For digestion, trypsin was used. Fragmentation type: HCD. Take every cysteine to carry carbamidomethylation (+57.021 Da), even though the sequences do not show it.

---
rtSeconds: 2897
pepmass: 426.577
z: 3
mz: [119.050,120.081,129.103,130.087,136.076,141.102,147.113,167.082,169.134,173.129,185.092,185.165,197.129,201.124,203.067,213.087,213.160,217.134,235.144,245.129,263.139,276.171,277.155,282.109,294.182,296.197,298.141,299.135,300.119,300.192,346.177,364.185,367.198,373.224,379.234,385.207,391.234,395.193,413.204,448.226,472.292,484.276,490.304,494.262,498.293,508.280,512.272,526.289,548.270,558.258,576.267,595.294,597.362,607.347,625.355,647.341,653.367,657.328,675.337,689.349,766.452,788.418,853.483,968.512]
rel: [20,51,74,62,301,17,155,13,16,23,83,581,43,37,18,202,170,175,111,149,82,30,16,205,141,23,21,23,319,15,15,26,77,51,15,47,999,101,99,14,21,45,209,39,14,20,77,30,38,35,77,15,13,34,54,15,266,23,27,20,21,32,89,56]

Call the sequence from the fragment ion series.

In neutral form, the 3+ precursor at m/z 426.577 has a mass of 1276.709 Da.

y-ion ladder, read starting at the C-terminus, from H2O plus a proton (19.018):
y1 147.113: +128.095 = K
y2 294.182: +147.069 = F
y3 391.234: +97.052 = P
y4 490.304: +99.070 = V
y5 653.367: +163.063 = Y
y6 766.452: +113.085 = L/I
y7 853.483: +87.031 = S
y8 968.512: +115.029 = D
Gap from the last y ion to MH+: 309.20 = unidentified residues

b-ion ladder, read starting at the N-terminus, from a single proton (1.007):
b2 213.160: +212.153 = a gap consistent with L/I + V
b? 512.272: +299.112 = unidentified residues
b? 625.355: +113.083 = L/I
b? 788.418: +163.063 = Y

Given the precursor mass, the b ion at 213.160 and the y ion at 968.512 break bonds that are 97.05 apart: P

These steps get as far as [212.153]PDSLYVPFK, leaving the gaps open. L is written for L/I.

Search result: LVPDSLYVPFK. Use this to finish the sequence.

LV weighs 212.152, for the gap of 212.153.
Total: 1276.707 Da calculated, 1276.709 Da from the precursor.

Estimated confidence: confident, 99%
Ions assigned:
y1 +K	147.113
y2 +F	294.182
y3 +P	391.234
y4 +V	490.304
y5 +Y	653.367
y6 +L	766.452
y7 +S	853.483
y8 +D	968.512
b2 +LV	213.160
b5 +PDS	512.272
b6 +L	625.355
b7 +Y	788.418
y1-H2O	129.103
y1-NH3	130.087
y2-H2O	276.171
y2-NH3	277.155
y3-H2O	373.224
y4-H2O	472.292
b5-H2O	494.262
b6-H2O	607.347
a2	185.165
a5	484.276
a6	597.362
int VP-CO	169.134
int SL-CO	173.129
int PD-CO	185.092
int VP	197.129
int SL	201.124
int DS	203.067
int PD	213.087
int PF-CO	217.134
int YV-CO	235.144
int PF	245.129
int YV	263.139
int PDS-H2O	282.109
int PDS	300.119
int SLY-H2O	346.177
int SLY	364.185
int PDSL	413.204
int PDSLY	576.267
int PDSLYV	675.337
imm(F)	120.081
imm(Y)	136.076